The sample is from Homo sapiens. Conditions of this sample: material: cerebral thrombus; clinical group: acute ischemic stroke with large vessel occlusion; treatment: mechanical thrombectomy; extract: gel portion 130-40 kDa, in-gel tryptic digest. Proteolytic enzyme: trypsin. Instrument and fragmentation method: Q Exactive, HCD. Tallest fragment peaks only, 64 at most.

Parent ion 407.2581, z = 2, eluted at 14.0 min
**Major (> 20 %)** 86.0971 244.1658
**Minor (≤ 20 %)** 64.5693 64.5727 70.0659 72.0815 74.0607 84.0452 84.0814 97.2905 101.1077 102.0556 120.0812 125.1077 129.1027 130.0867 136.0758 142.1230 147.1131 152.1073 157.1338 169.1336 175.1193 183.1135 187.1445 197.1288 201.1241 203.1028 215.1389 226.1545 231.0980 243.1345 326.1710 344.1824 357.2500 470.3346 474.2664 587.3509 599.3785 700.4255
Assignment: LTEIIPK
Confidence: 99%
Modified residues: none
Elemental formula: C38H68N8O11
Calculated mass: 812.5008 Da
Error: +1.1 ppm
Bonds covered: 6 of 6
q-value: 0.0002
From protein: Integrin beta-2 (ITGB2, P05107)
Location: 333-339
Organism: Homo sapiens
Measured neutral mass: 812.502 Da
Residues whose order the peaks leave open: none
Ion assignments: 70.0659: immonium P | 74.0607: immonium T | 84.0452: immonium E-H2O | 84.0814: immonium K-NH3 | 86.0971: immonium L/I | 101.1077: immonium K | 102.0556: immonium E | 129.1027: y1-H2O | 130.0867: y1-NH3 | 147.1131: y1 | 187.1445: a2 | 197.1288: b2-H2O | 203.1028: internal TE-CO | 215.1389: b2 | 226.1545: y2-H2O | 231.0980: internal TE | 243.1345: internal EI | 244.1658: y2 | 326.1710: b3-H2O | 344.1824: b3 | 357.2500: y3 | 470.3346: y4 | 599.3785: y5 | 700.4255: y6